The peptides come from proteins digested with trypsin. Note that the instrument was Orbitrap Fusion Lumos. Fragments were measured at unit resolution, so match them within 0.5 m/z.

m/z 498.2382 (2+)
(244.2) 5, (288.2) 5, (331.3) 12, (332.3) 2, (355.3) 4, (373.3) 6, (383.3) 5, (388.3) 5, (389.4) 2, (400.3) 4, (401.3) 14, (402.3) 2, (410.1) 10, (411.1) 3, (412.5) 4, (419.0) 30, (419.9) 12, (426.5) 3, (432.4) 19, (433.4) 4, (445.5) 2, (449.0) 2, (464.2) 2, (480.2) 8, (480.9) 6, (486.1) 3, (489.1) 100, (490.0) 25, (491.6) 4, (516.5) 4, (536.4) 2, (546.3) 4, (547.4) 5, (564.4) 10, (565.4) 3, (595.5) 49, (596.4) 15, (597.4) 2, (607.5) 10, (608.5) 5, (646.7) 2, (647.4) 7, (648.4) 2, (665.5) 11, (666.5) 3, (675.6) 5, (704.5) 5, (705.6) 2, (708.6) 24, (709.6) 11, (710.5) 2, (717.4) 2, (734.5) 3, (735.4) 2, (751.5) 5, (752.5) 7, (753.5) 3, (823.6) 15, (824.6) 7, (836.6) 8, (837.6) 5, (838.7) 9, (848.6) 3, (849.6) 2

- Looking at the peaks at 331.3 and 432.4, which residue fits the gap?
  Here the gap is 101.1, a match for threonine (T) with its residue mass of 101.0.

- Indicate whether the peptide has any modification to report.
  No reportable modification.

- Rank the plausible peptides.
  GDDLYTSPK
Posterior probability: 0.99
Other contenders: nothing close

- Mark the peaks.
  244.2 -> y2+ +PK, 331.3 -> y3+ +S, 432.4 -> y4+ +T, 595.5 -> y5+ +Y, 708.6 -> y6+ +L, 823.6 -> y7+ +D, 288.2 -> b3+ +GDD, 401.3 -> b4+ +L, 564.4 -> b5+ +Y, 665.5 -> b6+ +T, 752.5 -> b7+ +S, 383.3 -> b4-H2O+, 546.3 -> b5-H2O+, 647.4 -> b6-H2O+, 734.5 -> b7-H2O+, 373.3 -> a4+, 536.4 -> a5+, 489.1 -> precursor-H2O++, 402.3 -> b4+ isotope, 433.4 -> y4+ isotope, 565.4 -> b5+ isotope, 596.4 -> y5+ isotope, 648.4 -> b6-H2O+ isotope, 666.5 -> b6+ isotope, 709.6 -> y6+ isotope, 753.5 -> b7+ isotope, 824.6 -> y7+ isotope

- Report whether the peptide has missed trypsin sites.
  There are none.